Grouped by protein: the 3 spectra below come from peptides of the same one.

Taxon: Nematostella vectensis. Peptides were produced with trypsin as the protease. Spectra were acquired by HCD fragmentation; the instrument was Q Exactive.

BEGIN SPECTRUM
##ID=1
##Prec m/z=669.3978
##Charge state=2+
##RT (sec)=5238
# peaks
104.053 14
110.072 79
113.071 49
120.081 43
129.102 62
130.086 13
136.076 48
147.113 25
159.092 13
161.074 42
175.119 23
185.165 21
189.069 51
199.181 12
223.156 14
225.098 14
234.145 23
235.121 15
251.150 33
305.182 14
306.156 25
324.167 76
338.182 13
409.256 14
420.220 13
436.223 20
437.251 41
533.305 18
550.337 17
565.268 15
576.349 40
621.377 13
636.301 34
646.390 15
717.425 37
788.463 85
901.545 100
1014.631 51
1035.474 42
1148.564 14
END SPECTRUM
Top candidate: VSHLLAALITGSR, 0.99
Annotated peaks: y9 (901.545) | y8 (788.463) | Imm-H (110.072) | b3 (324.167) | y10 (1014.631) | b4 (437.251) | y11^2 (576.349) | y7 (717.425) | internal HL (251.150) | b3-18 (306.156) | y1 (175.119) | y5 (533.305) | b5 (550.337) | y6 (646.390) | internal HL-28 (223.156) | internal SH (225.098) | a4 (409.256) | b6 (621.377) | internal SHL (338.182) | y4 (420.220)
Further peaks fit a co-eluting peptide: GMLGDNLAEMASK (2+, m/z 668.81): y1 (147.113) | b2 (189.069) | y2 (234.145) | y3 (305.182) | y4 (436.223) | y5 (565.268) | y6 (636.301) | y10 (1035.474) | y11 (1148.564)

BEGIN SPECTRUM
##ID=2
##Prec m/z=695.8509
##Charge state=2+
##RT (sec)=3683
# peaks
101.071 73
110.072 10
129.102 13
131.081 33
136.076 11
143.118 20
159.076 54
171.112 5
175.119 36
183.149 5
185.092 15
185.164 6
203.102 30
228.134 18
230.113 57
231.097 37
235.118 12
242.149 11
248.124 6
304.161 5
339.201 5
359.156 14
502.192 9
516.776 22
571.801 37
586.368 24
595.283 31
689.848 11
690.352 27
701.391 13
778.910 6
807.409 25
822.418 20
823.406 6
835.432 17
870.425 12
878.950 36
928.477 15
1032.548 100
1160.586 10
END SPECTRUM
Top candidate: TEQPLQVYQER, 0.99
Annotated peaks: y8 (1032.548) | Imm-Q (101.071) | b2 (231.097) | y9-18^2 (571.801) | y1 (175.119) | y4 (595.283) | a2 (203.102) | y8^2 (516.776) | y6 (822.418) | b3 (359.156) | Imm-Y (136.076) | internal QPL (339.201) | y2 (304.161)

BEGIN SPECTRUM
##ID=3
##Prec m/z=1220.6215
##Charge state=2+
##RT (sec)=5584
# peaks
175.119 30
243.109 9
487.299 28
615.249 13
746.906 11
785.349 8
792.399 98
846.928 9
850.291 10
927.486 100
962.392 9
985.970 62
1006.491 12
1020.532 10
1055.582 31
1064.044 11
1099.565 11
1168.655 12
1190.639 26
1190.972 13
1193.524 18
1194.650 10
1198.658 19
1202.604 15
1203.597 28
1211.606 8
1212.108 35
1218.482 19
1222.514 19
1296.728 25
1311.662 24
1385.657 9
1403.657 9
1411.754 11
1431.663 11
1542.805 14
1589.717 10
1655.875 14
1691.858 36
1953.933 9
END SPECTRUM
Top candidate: NQASQQQLMDQLKPVEDQIAR, 0.99
Annotated peaks: y8 (927.486) | b15-18 (1691.858) | prec-17^2 (1212.108) | y9 (1055.582) | y1 (175.119) | y4 (487.299) | y11 (1296.728) | y14 (1655.875) | y13 (1542.805) | y12 (1411.754) | y19^2 (1099.565) | y18^2 (1064.044) | y17^2 (1020.532) | b12 (1385.657) | b17 (1953.933) | b15-17^2 (846.928) | b2 (243.109) | prec-18^2 (1211.606) | b7 (785.349)

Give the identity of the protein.
Talin (NEMVEDRAFT_v1g159935, A7RL15).